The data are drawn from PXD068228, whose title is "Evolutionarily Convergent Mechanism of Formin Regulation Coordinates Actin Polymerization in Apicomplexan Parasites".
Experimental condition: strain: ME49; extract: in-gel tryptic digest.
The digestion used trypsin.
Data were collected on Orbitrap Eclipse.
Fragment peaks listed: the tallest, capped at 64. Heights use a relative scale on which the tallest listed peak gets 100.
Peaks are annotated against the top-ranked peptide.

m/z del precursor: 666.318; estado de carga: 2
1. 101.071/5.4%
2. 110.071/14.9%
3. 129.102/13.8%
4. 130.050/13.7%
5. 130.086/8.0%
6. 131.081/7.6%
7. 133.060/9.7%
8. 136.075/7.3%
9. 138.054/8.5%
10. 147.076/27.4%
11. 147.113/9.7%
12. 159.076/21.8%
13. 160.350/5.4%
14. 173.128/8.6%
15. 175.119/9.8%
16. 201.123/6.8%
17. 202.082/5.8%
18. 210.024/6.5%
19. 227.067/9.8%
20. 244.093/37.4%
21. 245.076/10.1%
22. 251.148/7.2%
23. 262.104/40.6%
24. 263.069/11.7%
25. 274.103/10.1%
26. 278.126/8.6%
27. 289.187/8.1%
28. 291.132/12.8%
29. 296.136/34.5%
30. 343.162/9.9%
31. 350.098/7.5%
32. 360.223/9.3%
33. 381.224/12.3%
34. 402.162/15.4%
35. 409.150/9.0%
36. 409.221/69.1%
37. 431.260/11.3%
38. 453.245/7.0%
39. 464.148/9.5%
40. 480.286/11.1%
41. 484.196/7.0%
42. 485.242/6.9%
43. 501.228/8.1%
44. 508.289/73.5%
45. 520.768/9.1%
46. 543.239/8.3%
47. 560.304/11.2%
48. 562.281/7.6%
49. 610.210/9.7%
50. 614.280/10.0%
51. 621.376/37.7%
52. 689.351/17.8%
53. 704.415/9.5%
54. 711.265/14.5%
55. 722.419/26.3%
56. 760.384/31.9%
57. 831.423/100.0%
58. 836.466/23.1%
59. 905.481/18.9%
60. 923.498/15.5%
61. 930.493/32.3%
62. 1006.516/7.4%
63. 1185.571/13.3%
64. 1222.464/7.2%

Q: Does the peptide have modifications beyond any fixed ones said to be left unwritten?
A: Yes. To be listed: oxidation on M11.

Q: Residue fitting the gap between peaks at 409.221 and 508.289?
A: The difference is 99.068, which corresponds to valine (V), residue mass 99.068.

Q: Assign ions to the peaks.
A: y1 (147.076); y2 (262.104); y6 (610.210); y7 (711.265); b2 (159.076); b3 (296.136); b4 (409.221); b5 (508.289); b6 (621.376); b7 (722.419); b9 (836.466); b10 (923.498); b12 (1185.571); y1-NH3 (130.050); y2-H2O (244.093); y2-NH3 (245.076); b3-H2O (278.126); b7-H2O (704.415); b8-H2O++ (381.224); b10-H2O (905.481); b10-H2O++ (453.245); a2 (131.081); int(GGS) (202.082); int(M(ox)D) (263.069); Imm-Q (101.071); Imm-H (110.071)

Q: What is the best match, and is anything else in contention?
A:
- ASHLVLTGGSM(ox)DQ, very high

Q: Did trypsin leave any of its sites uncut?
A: Count: 0.

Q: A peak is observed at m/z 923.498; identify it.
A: The signal at m/z 923.498 corresponds to b10, namely the first 10 residues (ASHLVLTGGS), charge 1+.

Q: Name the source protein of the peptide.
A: SART-1 family protein (TGME49_318140, A0A125YQG8), residues 849 to 861.